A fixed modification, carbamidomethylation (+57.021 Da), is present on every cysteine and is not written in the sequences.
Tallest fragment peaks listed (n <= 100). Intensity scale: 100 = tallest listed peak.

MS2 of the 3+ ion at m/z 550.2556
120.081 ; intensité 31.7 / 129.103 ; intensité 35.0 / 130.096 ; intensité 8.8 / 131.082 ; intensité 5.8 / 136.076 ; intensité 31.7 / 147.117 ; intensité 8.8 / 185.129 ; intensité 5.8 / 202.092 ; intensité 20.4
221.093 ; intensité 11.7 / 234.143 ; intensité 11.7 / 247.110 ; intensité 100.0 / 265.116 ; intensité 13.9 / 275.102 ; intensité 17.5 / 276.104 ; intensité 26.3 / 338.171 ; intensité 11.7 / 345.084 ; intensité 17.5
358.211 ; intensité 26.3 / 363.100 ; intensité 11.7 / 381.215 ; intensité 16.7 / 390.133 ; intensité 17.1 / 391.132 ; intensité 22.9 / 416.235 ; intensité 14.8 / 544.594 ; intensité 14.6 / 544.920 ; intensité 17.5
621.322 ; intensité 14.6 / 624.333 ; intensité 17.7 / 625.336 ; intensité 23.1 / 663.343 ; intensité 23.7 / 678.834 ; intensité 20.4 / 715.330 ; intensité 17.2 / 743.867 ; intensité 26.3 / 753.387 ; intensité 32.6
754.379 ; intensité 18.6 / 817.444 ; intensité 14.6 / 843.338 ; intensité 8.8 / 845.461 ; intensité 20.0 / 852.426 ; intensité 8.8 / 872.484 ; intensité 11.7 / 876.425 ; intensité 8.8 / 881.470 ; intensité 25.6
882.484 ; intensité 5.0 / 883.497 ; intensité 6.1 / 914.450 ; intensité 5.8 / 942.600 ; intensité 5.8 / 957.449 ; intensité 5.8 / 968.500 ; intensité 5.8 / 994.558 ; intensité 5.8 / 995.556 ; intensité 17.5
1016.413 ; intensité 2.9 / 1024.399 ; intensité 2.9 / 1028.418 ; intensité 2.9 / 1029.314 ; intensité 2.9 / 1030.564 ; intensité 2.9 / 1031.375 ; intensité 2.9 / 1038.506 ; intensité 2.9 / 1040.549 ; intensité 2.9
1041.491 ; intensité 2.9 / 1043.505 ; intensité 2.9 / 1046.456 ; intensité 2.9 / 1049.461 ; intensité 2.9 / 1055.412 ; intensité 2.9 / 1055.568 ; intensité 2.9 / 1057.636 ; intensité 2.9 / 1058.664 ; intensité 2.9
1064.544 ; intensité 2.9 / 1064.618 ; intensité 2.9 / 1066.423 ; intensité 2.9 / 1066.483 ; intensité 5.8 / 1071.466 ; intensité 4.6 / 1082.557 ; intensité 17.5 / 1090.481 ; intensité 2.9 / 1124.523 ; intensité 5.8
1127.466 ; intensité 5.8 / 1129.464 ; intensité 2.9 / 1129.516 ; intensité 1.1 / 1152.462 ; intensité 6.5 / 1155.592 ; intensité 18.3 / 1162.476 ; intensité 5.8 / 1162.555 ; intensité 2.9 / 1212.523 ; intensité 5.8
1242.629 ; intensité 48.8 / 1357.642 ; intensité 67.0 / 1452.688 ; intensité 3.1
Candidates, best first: {"EYDSCIKEGSVFSK": "confident"}
Modified residues: only the fixed ones; Formula: C71H109N17O26S; Calculated monoisotopic mass: 1647.7450 Da; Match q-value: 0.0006; Measured neutral mass: 1647.745 Da; Residues the ladder does not order: E1-Y2, S4-C5, G9-V11, S13-K14
Fragment assignments: 120.081: F immonium | 129.103: y1-18 | 136.076: Y immonium | 234.143: y2 | 265.116: a2 | 275.102: b2-18 | 363.100: DSC internal | 381.215: y3 | 390.133: b3-18 | 621.322: y11^2 | 624.333: y6 | 678.834: y12^2 | 753.387: y7 | 881.470: y8 | 994.558: y9 | 1152.462: b10-17

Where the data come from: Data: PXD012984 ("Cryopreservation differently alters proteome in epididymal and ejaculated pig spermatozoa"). The sample was obtained from Sus scrofa domesticus. Recorded for this sample: material: spermatozoa. The protein sample was treated with trypsin for digestion. These spectra were measured on TripleTOF 5600.